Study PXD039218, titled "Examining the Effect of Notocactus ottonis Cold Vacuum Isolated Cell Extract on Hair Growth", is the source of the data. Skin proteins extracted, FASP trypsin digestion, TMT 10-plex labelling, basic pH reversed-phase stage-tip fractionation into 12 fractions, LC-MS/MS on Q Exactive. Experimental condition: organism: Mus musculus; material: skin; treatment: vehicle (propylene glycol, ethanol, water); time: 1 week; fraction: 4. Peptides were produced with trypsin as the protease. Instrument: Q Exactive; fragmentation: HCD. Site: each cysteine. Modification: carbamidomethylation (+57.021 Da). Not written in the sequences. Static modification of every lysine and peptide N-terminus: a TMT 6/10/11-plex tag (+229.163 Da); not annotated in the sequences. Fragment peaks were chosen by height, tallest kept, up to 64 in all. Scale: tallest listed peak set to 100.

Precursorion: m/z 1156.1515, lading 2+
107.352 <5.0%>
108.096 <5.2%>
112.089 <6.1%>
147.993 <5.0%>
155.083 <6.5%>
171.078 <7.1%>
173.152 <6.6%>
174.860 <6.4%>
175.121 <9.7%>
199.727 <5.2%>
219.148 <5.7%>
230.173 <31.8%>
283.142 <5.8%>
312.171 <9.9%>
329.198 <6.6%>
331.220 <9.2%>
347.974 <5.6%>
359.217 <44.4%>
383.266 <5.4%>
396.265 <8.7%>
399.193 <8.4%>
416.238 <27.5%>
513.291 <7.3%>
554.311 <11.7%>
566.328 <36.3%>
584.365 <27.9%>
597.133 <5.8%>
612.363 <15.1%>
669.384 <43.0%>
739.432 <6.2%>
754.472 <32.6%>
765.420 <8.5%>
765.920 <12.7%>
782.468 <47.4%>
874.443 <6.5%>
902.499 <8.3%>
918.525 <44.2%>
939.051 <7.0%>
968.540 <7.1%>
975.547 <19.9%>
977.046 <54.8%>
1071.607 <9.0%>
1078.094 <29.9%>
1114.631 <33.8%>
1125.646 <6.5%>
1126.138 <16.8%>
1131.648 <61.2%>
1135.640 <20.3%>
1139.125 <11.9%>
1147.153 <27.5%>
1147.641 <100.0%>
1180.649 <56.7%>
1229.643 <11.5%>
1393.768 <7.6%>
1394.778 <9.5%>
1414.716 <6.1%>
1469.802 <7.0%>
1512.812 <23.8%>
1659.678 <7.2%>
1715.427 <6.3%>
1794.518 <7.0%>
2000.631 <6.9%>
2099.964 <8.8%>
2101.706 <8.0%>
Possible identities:
1. EGPVGLP[Oxidation]GIDGRPGPIGPAGPR, fair, 70%
Neutral mass: 2310.288 Da
Peaks accounted for: immonium R-NH3 112.089, internal-GP 155.083, internal-P[Oxidation]G 171.078, y1 175.121, tag ion 230.173, internal-GPAG 283.142, y3-NH3 312.171, y3 329.198, a1 331.220, b1 359.217, internal-P[Oxidation]GID 399.193, b2 416.238, b3 513.291, y6 554.311, y12^2+ 566.328, a4 584.365, b4 612.363, b5 669.384, a6 754.472, y16^2+ 765.420, b14-NH3^2+ 765.920, b6 782.468, y10 918.525, y21-NH3^2+ 968.540, y21^2+ 977.046, y12-NH3 1114.631, y12 1131.648, p-H2O^2+ 1147.153, p-NH3^2+ 1147.641, b10 1180.649, y13-NH3 1229.643, b12 1393.768, b12 isotope 1394.778, y16-NH3 1512.812